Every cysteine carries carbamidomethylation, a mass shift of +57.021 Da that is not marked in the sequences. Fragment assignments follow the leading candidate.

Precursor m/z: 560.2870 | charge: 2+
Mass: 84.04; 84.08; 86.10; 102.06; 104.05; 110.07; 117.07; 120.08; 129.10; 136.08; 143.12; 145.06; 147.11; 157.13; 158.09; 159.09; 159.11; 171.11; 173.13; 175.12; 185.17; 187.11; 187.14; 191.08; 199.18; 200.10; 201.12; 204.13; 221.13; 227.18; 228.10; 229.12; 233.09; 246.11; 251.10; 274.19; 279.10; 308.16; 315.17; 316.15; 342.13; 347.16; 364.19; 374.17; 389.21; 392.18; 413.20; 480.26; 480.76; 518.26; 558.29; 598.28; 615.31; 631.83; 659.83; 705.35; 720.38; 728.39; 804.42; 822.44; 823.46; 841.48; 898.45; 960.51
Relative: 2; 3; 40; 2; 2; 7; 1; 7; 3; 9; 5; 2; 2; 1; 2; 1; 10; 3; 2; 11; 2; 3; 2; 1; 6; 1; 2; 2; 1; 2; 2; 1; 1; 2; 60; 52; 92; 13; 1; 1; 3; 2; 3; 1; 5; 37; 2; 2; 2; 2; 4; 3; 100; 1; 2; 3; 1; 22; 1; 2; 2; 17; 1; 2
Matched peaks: imm(E-H2O) 84.04 | imm(L/I) 86.10 | imm(E) 102.06 | imm(Y) 136.08 | y1-NH3 158.09 | y1 175.12 | internal-LI-CO 199.18 | internal-LI 227.18 | a2 251.10 | y2 274.19 | b2 279.10 | y5 2+ 308.16 | internal-PED 342.13 | a3 364.19 | b3-H2O 374.17 | y3 389.21 | b3 392.18 | y4 518.26 | y5-NH3 598.28 | y5 615.31 | y6 728.39 | y7 841.48
Possible sequences:
1. DYLIPEDVR - 0.99
Formula: C50H78N12O17
Theoretical neutral mass: 1118.5608 Da
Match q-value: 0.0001
Residues whose order the peaks leave open: D1-Y2

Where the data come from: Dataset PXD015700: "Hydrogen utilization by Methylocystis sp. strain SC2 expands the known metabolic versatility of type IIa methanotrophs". Derived from Methylocystis hydrogenophila. Proteolysis was carried out with trypsin. Data acquired on Q Exactive.